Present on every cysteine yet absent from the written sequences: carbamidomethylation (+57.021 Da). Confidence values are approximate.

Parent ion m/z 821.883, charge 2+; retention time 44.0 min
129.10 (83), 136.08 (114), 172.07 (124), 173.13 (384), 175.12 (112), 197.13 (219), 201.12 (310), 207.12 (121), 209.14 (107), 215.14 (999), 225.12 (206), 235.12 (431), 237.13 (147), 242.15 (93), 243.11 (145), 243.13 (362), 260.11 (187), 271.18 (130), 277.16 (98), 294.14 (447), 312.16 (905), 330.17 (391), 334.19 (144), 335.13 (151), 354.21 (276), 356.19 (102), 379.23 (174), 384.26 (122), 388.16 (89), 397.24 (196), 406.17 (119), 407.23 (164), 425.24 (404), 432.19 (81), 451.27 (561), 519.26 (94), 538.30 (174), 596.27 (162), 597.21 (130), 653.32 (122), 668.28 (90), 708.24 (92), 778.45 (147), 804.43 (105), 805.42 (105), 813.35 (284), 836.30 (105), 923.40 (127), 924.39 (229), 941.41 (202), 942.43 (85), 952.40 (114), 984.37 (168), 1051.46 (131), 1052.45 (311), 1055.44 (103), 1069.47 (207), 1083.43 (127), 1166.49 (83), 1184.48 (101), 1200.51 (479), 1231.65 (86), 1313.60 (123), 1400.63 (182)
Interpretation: EISIMQQCDSPHVV
Assignment confidence: secure
Mods: only the fixed ones; Source protein: Serine/threonine-protein kinase 4 (STK4, Q13043); Location: 73-86; Protein's organism: Homo sapiens; Neutral mass: 1641.751 Da
Fragment matches: {"354.21": "y3", "451.27": "y4", "538.30": "y5", "653.32": "y6", "813.35": "y7", "941.41": "y8", "1069.47": "y9", "1200.51": "y10", "1313.60": "y11", "1400.63": "y12", "243.13": "b2", "330.17": "b3", "923.40": "y8-H2O", "924.39": "y8-NH3", "1051.46": "y9-H2O", "1052.45": "y9-NH3", "225.12": "b2-H2O", "312.16": "b3-H2O", "425.24": "b4-H2O", "215.14": "a2", "173.13": "internal IS-CO", "201.12": "internal IS", "207.12": "internal PH-CO", "209.14": "internal HV-CO", "235.12": "internal PH", "237.13": "internal HV", "260.11": "internal MQ", "334.19": "internal PHV", "388.16": "internal MQQ"}

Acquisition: This sample is of Homo sapiens origin. Recorded for this sample: clinical group: histologically normal; time: adult; material: monocytes; extract: basic reversed-phase peptide fractionation; method: basic reversed-phase fractionation, LTQ Orbitrap Elite; fraction: 17. Fragmentation used: HCD.